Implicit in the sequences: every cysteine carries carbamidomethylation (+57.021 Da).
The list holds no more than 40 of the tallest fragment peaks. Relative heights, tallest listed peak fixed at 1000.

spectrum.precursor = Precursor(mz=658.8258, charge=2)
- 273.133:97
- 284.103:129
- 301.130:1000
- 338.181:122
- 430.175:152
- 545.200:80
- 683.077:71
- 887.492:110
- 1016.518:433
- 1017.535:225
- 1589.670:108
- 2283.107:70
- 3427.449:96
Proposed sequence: YHEDEIELIR
Confidence: probable, 90%
Chemical formula: C58H89N15O20
Theoretical neutral mass: 1315.6408 Da
Bond coverage: 3 of 9
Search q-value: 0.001
Organism: Sordaria macrospora
Matched peaks: y7+ at 887.492, y8+ +E at 1016.518, b2+ +YH at 301.130, b3+ +E at 430.175, b4+ +D at 545.200, a2+ at 273.133

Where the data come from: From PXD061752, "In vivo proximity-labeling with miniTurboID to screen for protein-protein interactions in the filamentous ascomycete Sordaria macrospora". The sample derives from Sordaria macrospora. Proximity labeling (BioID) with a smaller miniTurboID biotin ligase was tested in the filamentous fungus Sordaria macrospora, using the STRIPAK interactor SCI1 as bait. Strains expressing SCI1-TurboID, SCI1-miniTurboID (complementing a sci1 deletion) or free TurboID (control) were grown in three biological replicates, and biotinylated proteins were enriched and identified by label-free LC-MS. Conditions of this sample: material: mycelium, biotin affinity-enriched proteins; medium: Biomalt maize medium. The protein sample was treated with trypsin for digestion. What were the spectra measured on? Q Exactive HF. These are deconvoluted peaks, so an ion of higher charge, the precursor included, can appear at its 1+ m/z.